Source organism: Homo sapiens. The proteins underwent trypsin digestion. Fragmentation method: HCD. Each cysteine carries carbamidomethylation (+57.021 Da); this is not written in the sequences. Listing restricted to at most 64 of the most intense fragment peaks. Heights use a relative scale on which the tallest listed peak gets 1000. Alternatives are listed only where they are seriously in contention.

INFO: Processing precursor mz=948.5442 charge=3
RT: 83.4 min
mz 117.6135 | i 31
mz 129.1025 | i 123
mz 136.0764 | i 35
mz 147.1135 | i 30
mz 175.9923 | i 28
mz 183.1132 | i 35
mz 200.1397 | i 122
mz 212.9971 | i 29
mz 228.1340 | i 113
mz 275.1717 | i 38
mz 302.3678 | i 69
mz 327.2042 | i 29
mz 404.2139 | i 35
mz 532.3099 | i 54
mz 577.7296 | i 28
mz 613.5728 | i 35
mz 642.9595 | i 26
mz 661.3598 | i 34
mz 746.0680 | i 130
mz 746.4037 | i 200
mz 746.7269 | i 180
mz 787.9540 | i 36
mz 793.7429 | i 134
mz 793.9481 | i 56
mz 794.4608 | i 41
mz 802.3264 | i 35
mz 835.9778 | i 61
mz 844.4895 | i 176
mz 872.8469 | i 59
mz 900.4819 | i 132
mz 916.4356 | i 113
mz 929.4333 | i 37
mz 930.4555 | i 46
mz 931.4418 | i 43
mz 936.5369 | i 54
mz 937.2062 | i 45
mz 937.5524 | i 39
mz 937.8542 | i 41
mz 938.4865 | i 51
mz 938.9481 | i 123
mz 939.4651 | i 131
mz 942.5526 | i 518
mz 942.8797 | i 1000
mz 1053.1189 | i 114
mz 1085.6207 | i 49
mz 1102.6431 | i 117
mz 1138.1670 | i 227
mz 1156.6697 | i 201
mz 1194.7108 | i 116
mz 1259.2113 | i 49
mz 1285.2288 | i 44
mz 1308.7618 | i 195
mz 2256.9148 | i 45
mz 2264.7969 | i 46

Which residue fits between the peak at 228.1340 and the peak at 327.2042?
Gap of 99.0702 observed, consistent with residue mass 99.0684 for valine (V).

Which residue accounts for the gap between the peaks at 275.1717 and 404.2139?
Delta = 129.0422; match: glutamate (E) (residue mass 129.0426).

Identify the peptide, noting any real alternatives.
QVVELAVKEHKAEILALQQALKEQK
Estimated probability: 90%

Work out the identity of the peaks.
- y1-H2O, 129.1025
- y1, 147.1135
- a2, 200.1397
- b2, 228.1340
- y2, 275.1717
- b3, 327.2042
- y3, 404.2139
- y4, 532.3099
- b14^2, 787.9540
- b15-NH3^2, 835.9778
- y7, 844.4895
- y23^3, 872.8469
- b17^2, 936.5369
- precursor-H2O^3, 942.5526
- precursor-NH3^3, 942.8797
- y18^2, 1053.1189
- y9, 1085.6207
- y19^2, 1102.6431
- y20^2, 1138.1670
- y10, 1156.6697
- y21^2, 1194.7108
- y22^2, 1259.2113
- b23^2, 1285.2288
- y23^2, 1308.7618